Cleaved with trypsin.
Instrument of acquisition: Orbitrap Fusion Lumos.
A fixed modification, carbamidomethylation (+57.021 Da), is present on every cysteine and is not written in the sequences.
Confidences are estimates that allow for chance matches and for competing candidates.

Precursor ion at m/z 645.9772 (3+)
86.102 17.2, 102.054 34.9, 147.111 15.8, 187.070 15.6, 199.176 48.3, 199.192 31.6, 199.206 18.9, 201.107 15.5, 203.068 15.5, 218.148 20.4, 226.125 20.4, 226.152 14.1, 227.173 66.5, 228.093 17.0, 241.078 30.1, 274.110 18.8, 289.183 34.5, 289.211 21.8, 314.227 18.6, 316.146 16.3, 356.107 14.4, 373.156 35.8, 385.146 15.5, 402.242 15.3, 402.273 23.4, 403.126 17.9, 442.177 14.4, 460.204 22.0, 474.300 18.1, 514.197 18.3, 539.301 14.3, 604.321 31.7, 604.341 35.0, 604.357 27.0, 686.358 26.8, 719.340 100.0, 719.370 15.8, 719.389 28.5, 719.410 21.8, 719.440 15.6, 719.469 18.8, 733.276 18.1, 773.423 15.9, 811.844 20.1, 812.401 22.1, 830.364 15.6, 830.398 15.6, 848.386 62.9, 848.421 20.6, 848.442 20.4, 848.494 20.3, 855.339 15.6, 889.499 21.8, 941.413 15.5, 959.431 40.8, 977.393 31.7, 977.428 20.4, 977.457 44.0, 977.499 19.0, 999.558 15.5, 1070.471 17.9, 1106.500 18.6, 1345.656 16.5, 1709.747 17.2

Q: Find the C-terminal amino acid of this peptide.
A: Lysine, i.e. K.

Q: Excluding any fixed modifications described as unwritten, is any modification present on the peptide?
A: Yes, the following: oxidation on M6.

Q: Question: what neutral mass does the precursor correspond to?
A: Take the m/z, subtract 1.00728, multiply what remains by 3, and you get 1934.910 Da.

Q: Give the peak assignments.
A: 147.111: y(1), 218.148: y(2), 289.183: y(3), 402.273: y(4), 604.321: y(6), 719.370: y(7), 848.386: y(8), 977.428: y(9), 1106.500: y(10), 811.844: y(15)^2, 1709.747: y(16), 855.339: y(16)^2, 227.173: b(2), 539.301: b(5), 686.358: b(6), 830.398: b(8), 959.431: b(9), 830.364: y(8)-H2O, 812.401: b(8)-H2O, 941.413: b(9)-H2O, 1070.471: b(10)-H2O, 199.176: a(2), 316.146: internal SDL, 373.156: internal PQM(ox), 102.054: immonium E

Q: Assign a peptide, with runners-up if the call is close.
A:
#1 LLSPQM(ox)SGEEEDSDLAAK | 99%

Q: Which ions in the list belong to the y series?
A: y1, y2, y3, y4, y6, y7, y8, y9, y10, y15 and y16.

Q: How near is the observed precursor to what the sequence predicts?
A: Referenced to the computed m/z of 645.9666, the error is +16.4 ppm.

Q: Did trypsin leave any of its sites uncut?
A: Missed sites: 0.